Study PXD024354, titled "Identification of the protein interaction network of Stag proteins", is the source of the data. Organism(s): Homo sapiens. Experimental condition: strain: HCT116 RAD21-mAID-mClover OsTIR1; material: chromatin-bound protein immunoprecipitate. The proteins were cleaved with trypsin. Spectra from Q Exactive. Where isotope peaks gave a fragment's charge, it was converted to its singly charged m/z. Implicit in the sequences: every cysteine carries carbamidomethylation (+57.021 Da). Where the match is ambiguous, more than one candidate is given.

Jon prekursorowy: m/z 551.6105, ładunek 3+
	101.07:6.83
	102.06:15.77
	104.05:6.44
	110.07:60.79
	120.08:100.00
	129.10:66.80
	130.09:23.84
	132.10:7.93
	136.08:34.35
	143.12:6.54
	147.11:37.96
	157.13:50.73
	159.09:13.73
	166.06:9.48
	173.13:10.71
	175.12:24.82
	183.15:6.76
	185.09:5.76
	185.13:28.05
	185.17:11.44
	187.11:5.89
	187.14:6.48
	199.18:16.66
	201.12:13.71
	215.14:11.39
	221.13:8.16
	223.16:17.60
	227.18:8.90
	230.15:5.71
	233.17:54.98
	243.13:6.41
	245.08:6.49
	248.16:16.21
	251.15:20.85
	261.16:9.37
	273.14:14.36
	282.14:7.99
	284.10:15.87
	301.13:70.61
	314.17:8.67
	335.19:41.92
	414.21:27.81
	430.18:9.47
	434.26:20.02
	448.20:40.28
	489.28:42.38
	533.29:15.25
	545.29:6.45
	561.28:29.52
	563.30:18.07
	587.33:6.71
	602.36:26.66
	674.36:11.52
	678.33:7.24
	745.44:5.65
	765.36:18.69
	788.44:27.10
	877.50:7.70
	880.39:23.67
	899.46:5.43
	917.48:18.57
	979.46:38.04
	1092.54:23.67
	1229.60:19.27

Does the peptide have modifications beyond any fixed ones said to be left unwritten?
No, none.

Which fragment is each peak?
147.11: y1, 248.16: y2, 335.19: y3, 434.26: y4, 563.30: y5, 678.33: y6, 765.36: y7, 880.39: y8, 979.46: y9, 1092.54: y10, 1229.60: y11, 261.16: b2, 561.28: b4, 674.36: b5, 129.10: y1-H2O, 130.09: y1-NH3, 230.15: y2-H2O, 159.09: y3-H2O++, 545.29: y5-H2O, 233.17: a2, 533.29: a4, 187.11: internal VS, 223.16: internal HI-CO, 245.08: internal DE, 251.15: internal HI, 273.14: internal YH-CO, 301.13: internal YH, 414.21: internal YHI, 448.20: internal FYH, 102.06: Imm-E, 110.07: Imm-H, 120.08: Imm-F, 136.08: Imm-Y

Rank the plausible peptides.
LFYHIVDSDEVSTK (almost certain)

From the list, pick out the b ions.
b2, b4 and b5.

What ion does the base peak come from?
The signal at m/z 120.08 corresponds to Imm-F, namely the immonium ion of phenylalanine.

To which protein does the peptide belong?
Structural maintenance of chromosomes protein 3 (SMC3, Q9UQE7), residues 558 to 571.